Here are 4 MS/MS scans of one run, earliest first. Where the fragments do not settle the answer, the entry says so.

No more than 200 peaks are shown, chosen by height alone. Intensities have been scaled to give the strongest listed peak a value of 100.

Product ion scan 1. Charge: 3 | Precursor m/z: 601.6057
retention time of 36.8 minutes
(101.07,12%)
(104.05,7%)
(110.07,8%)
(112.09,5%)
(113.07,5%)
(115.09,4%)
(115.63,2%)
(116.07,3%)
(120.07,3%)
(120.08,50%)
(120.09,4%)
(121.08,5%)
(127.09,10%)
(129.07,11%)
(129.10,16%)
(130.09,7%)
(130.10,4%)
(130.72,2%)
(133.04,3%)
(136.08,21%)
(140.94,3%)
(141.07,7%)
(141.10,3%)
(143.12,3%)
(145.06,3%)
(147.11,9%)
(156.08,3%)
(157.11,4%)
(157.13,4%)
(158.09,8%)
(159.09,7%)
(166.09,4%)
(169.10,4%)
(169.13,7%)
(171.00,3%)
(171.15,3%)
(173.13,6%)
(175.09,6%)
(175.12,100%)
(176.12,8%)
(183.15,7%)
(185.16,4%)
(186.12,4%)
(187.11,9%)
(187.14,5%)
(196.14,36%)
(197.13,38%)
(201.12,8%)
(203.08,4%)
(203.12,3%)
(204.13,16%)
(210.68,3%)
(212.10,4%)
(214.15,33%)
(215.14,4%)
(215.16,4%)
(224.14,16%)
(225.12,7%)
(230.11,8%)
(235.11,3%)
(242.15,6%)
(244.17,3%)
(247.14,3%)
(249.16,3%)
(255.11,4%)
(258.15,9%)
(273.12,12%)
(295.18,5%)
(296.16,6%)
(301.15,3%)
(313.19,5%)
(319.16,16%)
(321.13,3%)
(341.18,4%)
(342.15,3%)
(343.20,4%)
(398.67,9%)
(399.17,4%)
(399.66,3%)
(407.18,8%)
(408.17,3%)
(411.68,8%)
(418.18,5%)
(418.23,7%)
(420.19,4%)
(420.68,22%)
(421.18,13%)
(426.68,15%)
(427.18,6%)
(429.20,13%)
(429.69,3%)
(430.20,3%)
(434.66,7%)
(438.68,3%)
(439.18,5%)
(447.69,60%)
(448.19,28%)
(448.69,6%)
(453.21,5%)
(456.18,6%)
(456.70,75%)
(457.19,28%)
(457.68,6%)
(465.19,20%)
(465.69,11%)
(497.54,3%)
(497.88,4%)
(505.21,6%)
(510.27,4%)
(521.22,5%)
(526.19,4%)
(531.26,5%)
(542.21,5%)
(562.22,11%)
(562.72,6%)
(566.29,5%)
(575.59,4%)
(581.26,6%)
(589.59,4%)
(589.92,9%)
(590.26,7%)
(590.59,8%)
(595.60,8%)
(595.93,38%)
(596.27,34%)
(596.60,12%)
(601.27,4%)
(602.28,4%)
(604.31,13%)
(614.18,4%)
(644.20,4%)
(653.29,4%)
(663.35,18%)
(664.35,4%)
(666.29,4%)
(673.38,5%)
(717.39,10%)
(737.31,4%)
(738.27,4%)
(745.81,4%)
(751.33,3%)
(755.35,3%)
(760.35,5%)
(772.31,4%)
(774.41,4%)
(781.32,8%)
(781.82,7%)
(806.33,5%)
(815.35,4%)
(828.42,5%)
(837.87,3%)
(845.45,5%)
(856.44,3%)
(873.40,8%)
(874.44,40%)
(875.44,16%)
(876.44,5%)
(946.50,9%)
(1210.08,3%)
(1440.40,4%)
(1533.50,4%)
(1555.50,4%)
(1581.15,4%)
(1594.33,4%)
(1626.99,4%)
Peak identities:
175.12,y1
120.08,immonium F
874.44,y7
595.93,precursor-NH3³⁺
596.27,precursor-NH3³⁺ iso1
214.15,a2
136.08,immonium Y
663.35,y5
875.44,y7 iso1
224.14,b2-H2O
101.07,a1
273.12,y2-NH3
596.60,precursor-NH3³⁺ iso2
158.09,y1-NH3
595.60,precursor-H2O³⁺
176.12,y1 iso1
781.32,y14²⁺
781.82,y14²⁺ iso1
225.12,b2-NH3
505.21,y8-H2O²⁺
242.15,b2
296.16,b3-NH3
876.44,y7 iso2
453.21,y3
760.35,y6-NH3
521.22,y14³⁺
295.18,b3-H2O
313.19,b3
121.08,immonium F iso1
112.09,immonium R-NH3
566.29,y4
745.81,y13²⁺
510.27,b6-H2O
737.31,y13-NH3²⁺
215.16,a2 iso1
497.88,y13³⁺ iso1
157.11,y1-H2O
664.35,y5 iso1
837.87,y15²⁺
497.54,y13³⁺
856.44,y7-H2O
Best match: QLASGAFTDPNPLYDR and a calcium ion in place of two protons (+37.947 Da), position not fixed by the fragments, probability 40%

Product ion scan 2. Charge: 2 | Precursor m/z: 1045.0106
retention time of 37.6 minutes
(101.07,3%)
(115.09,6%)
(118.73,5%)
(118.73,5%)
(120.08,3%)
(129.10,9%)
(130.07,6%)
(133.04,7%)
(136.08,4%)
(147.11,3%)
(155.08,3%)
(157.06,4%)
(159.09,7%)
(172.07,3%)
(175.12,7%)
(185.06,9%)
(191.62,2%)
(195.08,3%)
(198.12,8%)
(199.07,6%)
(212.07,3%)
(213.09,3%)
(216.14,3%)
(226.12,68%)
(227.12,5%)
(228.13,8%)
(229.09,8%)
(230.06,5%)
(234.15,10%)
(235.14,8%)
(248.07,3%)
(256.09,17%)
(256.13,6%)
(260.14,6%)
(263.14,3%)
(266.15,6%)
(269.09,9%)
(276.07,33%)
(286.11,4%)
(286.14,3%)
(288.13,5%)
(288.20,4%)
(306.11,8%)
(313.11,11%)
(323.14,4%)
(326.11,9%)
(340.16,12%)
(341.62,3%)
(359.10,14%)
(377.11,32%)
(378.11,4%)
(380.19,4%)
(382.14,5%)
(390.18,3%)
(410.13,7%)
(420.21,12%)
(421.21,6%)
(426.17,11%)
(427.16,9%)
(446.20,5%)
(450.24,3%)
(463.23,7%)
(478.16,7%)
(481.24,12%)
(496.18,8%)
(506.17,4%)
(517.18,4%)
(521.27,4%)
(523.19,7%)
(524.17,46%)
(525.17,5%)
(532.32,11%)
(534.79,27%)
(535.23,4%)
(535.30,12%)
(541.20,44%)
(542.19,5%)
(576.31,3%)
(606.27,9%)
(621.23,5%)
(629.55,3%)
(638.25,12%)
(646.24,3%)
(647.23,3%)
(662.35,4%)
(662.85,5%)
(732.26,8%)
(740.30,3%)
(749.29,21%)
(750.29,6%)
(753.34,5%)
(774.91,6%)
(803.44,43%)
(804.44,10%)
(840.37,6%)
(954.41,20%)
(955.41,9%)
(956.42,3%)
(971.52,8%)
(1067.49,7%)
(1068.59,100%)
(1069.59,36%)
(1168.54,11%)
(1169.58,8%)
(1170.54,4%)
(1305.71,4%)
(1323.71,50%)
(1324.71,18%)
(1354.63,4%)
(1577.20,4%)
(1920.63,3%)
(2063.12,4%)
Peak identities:
1068.59,y10
226.12,internal PQ
1323.71,y13
524.17,b6-NH3
541.20,b6
803.44,y7
1069.59,y10 iso1
534.79,y10²⁺
749.29,b8-NH3
1324.71,y13 iso1
256.09,b3
638.25,b7
340.16,internal NPQ
481.24,internal PQPGT
532.32,y4
313.11,b4
804.44,y7 iso1
326.11,internal N(-17.03)GGN
427.16,b5
198.12,internal PQ-CO
229.09,internal NN
971.52,y9
523.19,b6-H2O
410.13,b5-NH3
175.12,y1
256.13,internal PGT
774.91,y15²⁺
199.07,b2
266.15,internal PPA
750.29,b8-NH3 iso1
525.17,b6-NH3 iso1
621.23,b7-NH3
662.85,y13²⁺ iso1
227.12,internal PQ iso1
521.27,internal PGTPPA
380.19,internal PQPG
288.20,y2
662.35,y13²⁺
1305.71,y13-H2O
212.07,internal N(-17.03)GG
101.07,immonium Q
576.31,y11-H2O²⁺
155.08,internal PG
450.24,internal PGTPP
120.08,immonium F
Best match: TN(-17.03)GGNNPQPGTPPAPSSPFLR, probability 70%

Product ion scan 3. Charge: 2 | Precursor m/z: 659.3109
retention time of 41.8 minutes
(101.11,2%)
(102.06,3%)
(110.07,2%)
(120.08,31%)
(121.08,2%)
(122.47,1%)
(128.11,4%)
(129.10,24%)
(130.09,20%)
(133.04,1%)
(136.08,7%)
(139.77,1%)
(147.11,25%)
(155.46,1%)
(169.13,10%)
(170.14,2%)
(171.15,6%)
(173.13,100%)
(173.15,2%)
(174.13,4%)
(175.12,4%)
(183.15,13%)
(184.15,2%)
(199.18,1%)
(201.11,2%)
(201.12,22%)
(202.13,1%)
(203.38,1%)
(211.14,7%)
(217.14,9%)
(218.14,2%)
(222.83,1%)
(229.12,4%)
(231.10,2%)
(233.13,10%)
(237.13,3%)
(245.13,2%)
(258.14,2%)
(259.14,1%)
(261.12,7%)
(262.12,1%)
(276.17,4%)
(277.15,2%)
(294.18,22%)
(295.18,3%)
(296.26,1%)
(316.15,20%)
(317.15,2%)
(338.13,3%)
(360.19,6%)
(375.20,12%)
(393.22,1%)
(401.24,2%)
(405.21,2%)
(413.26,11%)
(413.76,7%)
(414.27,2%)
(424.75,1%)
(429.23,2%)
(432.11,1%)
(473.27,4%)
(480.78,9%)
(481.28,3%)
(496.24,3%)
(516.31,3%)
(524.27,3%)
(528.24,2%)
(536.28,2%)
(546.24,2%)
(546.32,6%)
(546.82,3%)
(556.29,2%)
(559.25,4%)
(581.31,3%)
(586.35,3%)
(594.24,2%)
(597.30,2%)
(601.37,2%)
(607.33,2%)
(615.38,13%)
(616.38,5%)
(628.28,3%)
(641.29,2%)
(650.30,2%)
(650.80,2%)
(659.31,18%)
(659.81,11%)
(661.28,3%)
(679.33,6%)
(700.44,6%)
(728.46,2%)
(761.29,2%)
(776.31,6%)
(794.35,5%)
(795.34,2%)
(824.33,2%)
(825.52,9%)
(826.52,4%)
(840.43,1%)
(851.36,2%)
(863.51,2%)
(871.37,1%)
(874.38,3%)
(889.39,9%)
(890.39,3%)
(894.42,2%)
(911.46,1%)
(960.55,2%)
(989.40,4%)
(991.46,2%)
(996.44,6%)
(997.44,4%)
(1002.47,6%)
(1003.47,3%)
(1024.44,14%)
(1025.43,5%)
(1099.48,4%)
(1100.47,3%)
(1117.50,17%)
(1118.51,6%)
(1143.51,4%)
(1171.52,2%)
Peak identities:
173.13,a2
120.08,immonium F
147.11,y1
129.10,y1-H2O
201.12,b2
294.18,y2
316.15,b3
130.09,y1-NH3
659.31,precursor²⁺
1117.50,y9
1024.44,b9
659.81,precursor²⁺ iso1
889.39,y7
1118.51,y9 iso1
776.31,y6
1002.47,y8
996.44,a9
794.35,b7
1143.51,a10
1099.48,y9-H2O
229.12,internal ID
276.17,y2-H2O
559.25,y9²⁺
174.13,a2 iso1
524.27,y4
1100.47,y9-H2O iso1
102.06,immonium E
890.39,y7 iso1
1003.47,y8 iso1
661.28,y5
295.18,y2 iso1
231.10,internal TE
401.24,a4
121.08,immonium F iso1
317.15,b3 iso1
429.23,b4
795.34,b7 iso1
101.11,immonium K
277.15,y2-NH3
405.21,y3-H2O
1171.52,b10
202.13,b2 iso1
Best match: SIDLLDDTEFK + a sodium ion in place of a proton (+21.982 Da) (site open), probability 90%

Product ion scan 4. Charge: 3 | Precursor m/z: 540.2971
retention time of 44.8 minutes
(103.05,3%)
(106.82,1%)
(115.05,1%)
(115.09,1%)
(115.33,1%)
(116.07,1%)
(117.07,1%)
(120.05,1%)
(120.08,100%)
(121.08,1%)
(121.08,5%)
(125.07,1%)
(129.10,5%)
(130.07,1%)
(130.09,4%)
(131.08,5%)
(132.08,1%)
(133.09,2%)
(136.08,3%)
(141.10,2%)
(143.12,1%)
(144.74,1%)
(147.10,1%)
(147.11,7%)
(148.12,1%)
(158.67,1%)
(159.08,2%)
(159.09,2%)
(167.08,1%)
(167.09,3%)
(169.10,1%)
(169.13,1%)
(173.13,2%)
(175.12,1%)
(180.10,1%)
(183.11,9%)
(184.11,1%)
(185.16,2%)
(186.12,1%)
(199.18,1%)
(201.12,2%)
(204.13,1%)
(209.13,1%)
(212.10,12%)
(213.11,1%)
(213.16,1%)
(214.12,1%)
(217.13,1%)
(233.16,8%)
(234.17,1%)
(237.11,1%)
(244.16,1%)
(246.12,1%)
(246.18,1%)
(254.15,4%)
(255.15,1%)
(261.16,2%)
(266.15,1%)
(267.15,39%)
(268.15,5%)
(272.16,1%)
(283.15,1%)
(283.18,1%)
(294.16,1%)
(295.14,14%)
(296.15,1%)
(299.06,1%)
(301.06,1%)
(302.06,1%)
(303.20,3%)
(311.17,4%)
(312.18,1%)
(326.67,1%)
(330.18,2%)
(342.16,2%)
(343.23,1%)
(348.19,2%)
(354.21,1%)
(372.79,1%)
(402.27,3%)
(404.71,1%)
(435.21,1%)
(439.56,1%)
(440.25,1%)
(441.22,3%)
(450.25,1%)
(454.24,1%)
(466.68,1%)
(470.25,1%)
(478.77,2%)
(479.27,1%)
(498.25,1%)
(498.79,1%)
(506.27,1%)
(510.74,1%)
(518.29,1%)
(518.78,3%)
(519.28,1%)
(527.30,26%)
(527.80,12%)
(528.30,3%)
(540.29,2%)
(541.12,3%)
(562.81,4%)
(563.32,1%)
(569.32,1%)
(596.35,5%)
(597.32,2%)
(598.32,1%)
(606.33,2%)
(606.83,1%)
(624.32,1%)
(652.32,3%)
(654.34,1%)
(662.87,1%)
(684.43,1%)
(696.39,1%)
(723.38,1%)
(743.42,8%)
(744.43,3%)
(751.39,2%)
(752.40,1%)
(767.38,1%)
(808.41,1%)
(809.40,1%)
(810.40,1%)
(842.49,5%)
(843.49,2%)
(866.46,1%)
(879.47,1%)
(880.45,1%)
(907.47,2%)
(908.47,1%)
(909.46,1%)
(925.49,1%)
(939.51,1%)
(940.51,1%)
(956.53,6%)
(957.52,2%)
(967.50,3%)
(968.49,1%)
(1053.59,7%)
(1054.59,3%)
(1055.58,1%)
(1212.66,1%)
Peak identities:
120.08,immonium F
267.15,a2
527.30,y9²⁺
295.14,b2
212.10,internal PN
527.80,y9²⁺ iso1
183.11,internal IS-H2O
743.42,y6
233.16,internal FI-CO
147.11,y1
1053.59,y9
956.53,y8
121.08,immonium F iso1
129.10,y1-H2O
596.35,y5
842.49,y7
268.15,a2 iso1
131.08,internal SA-CO
311.17,internal PNV
562.81,y10²⁺
130.09,y1-NH3
254.15,internal ISA-H2O
303.20,y3
528.30,y9²⁺ iso2
518.78,y9-NH3²⁺
1054.59,y9 iso1
652.32,internal PNVFH(+57.02)
441.22,internal VFH(+57.02)
402.27,y4
744.43,y6 iso1
201.12,internal IS
478.77,y8²⁺
330.18,internal FIS-H2O
173.13,internal IS-CO
751.39,internal PNVFH(+57.02)V
261.16,internal FI
159.08,internal SA
843.49,y7 iso1
342.16,internal FH(+57.02)
606.33,y11²⁺
597.32,y11-H2O²⁺
141.10,internal AP-CO
348.19,internal FIS
296.15,b2 iso1
294.16,internal H(+57.02)V
255.15,internal ISA-H2O iso1
563.32,y10²⁺ iso1
519.28,y9-NH3²⁺ iso1
148.12,y1 iso1
752.40,internal PNVFH(+57.02)V iso1
450.25,internal H(+57.02)VGV
169.10,internal AP
498.25,internal FH(+57.02)VG
939.51,y8-NH3
940.51,y8-NH3 iso1
214.12,internal NV
234.17,internal FI-CO iso1
186.12,internal NV-CO
246.18,y2
662.87,y12²⁺
272.16,internal ISA
470.25,y8-NH3²⁺
213.11,internal PN iso1
184.11,internal PN-CO
606.83,y11²⁺ iso1
312.18,internal PNV iso1
Best match: FFISAPNVFH(+57.02)VGVK, probability 90%
Mods: carbamidomethylation on H10
Monoisotopic mass: 1617.8667 Da

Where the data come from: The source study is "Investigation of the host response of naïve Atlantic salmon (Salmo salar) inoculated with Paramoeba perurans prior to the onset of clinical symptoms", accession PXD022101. The sample is from Salmo salar. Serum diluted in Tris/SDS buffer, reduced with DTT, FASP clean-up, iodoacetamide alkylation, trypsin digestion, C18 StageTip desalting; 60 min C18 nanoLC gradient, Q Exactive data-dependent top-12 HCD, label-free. Sample details: material: blood serum. Digestion of the proteins employed trypsin. The mass spectrometer used was Q Exactive, with HCD as the fragmentation method.